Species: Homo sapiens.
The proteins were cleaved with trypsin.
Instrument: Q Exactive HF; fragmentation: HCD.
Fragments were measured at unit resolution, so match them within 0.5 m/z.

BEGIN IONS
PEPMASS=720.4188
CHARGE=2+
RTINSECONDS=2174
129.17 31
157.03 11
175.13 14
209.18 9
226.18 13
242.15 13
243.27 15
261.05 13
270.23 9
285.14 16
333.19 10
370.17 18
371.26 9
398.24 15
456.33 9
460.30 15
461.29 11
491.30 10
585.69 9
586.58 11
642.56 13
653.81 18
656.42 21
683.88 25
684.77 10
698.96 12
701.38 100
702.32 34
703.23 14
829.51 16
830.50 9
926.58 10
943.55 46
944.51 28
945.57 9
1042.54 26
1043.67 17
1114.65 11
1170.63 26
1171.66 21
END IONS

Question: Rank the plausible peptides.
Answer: GVLGAVNKPLSATGR (99%)

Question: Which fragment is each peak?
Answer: y7 at 701.38 | y9 at 943.55 | y7 13C at 702.32 | a2 at 129.17 | y9 13C at 944.51 | y10 at 1042.54 | y12 at 1170.63 | y12 13C at 1171.66 | a5 or b8++ at 370.17 | y10 13C at 1043.67 | y8 at 829.51 | b5 at 398.24 | y1 at 175.13 | y13++ at 642.56 | a3 at 242.15 | b2 at 157.03 | y5 at 491.30 | y9-NH3 at 926.58 | y3 at 333.19 | y8 13C at 830.50 | b3 at 270.23

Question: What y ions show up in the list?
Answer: y1, y3, y5, y7, y8, y9, y10, y12 and y13.

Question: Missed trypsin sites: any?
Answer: It has none.

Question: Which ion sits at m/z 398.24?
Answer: That peak, m/z 398.24, is b5: the first 5 residues (GVLGA), charge 1+.

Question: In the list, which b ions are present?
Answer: b2, b3 and b5.